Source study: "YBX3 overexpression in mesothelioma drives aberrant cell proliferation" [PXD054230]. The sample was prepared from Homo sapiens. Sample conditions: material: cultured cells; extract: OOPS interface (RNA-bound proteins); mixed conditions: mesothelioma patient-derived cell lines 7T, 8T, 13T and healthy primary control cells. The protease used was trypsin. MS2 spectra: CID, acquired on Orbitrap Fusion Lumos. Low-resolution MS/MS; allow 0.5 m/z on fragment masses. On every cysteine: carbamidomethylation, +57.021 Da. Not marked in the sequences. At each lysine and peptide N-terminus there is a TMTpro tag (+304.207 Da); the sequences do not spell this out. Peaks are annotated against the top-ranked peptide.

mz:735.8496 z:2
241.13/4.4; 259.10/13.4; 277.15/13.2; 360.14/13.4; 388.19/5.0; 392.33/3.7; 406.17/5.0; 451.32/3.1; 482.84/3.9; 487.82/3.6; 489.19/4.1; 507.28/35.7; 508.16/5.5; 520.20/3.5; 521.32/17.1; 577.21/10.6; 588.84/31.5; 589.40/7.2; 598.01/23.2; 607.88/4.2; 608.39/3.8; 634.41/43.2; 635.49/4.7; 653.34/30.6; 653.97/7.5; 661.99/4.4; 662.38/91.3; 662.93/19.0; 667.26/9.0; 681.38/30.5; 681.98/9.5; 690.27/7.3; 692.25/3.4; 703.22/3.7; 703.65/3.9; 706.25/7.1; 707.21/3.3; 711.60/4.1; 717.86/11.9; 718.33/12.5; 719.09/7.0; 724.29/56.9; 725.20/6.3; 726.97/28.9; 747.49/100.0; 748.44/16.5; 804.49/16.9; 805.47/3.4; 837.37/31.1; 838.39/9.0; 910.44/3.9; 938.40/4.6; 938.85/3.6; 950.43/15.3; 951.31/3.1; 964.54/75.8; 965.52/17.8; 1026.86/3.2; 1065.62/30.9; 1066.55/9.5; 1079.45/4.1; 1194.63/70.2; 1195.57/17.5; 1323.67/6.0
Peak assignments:
747.49  b4
964.54  b6
1194.63  b8
724.29  y6
634.41  b3
507.28  y4
837.37  y7
1065.62  b7
726.97  p-H2O++
965.52  b6 isotope
1195.57  b8 isotope
521.32  b2
804.49  b5
748.44  b4 isotope
950.43  y8
259.10  y2-H2O
277.15  y2
1066.55  b7 isotope
838.39  y7 isotope
667.26  y5
706.25  y6-H2O
725.20  y6 isotope
1323.67  b9
508.16  y4 isotope
406.17  y3
388.19  y3-H2O
635.49  b3 isotope
1079.45  y9
489.19  y4-H2O
392.33  b1
805.47  b5 isotope
707.21  y6-H2O isotope
951.31  y8 isotope
Assignment: SELLGCTEEE
Posterior probability: 99%
Competing matches: nothing close
PTMs: only the fixed ones | Formula: C54[13C]7H100N12[15N]2O25S | Calculated mass: 1469.6880 Da | Precursor error: -2.3 ppm | Intensity explained: 65% | Cleavages seen: 9 of 9 | Source protein: EGF-like repeat and discoidin I-like domain-containing protein 3 (EDIL3, O43854) | Location: 471-480 | Organism: Homo sapiens | Measured neutral mass: 1469.685 Da